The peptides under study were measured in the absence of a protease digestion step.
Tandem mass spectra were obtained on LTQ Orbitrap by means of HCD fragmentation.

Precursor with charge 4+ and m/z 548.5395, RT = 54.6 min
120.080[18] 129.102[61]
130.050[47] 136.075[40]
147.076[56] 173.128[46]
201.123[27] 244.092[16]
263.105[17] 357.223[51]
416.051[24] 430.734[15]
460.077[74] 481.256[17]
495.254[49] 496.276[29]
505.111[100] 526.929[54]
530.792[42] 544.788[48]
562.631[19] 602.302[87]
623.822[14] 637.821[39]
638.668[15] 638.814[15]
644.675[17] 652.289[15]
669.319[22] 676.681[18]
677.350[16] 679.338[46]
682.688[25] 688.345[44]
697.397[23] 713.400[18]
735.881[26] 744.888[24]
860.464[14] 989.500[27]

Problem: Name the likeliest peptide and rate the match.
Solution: SLRPKDYEVDATLKSLNNQ (confidence 99%)

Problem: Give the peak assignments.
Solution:
y1-NH3+ 130.050
immonium Y 136.075
y1+ 147.076
a2+ 173.128
b2+ 201.123
y2-NH3+ 244.092
b3+ 357.223
b7++ 430.734
b8++ 495.254
b9++ 544.788
b10++ 602.302
b11++ 637.821
b12-H2O++ 679.338
b12++ 688.345
b6+ 697.397
b13-H2O++ 735.881
b13++ 744.888
b7+ 860.464
b8+ 989.500

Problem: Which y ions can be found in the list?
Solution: y1.

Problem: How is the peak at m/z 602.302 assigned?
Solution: That peak, m/z 602.302, is b10++: the first 10 residues (SLRPKDYEVD), charge 2+.

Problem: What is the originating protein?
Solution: Collagen alpha-2(I) chain (COL1A2, P08123), residues 1127 to 1145.

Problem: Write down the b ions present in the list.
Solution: b2, b3, b6, b7, b8, b9, b10, b11, b12 and b13.